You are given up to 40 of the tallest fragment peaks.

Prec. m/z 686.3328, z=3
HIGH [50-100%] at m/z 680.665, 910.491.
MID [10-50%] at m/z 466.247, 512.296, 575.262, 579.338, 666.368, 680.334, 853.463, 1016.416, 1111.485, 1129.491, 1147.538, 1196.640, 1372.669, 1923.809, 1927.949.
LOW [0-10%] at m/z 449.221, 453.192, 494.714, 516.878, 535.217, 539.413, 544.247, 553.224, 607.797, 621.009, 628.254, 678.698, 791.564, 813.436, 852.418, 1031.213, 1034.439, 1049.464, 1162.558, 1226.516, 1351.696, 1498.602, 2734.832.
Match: EPQDTYHYLPFSLPH[Carbamidomethyl]R
Estimated confidence: about even
Precursor neutral mass: 2055.977 Da
Peaks accounted for: y3-NH3+ = 449.22 | y3+ = 466.25 | y8++ = 512.30 | b5-H2O+ = 553.22 | y4+ = 579.34 | y5+ = 666.37 | prec-H2O+++ = 680.33 | prec-NH3+++ = 680.67 | y6+ = 813.44 | y7+ = 910.49 | b8-H2O+ = 1016.42 | b8+ = 1034.44 | b9-H2O+ = 1129.49 | y15+ = 1927.95

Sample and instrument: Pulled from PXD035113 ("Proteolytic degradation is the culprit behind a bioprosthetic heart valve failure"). Biological source: Homo sapiens. Digested with trypsin. Acquisition instrument: maXis.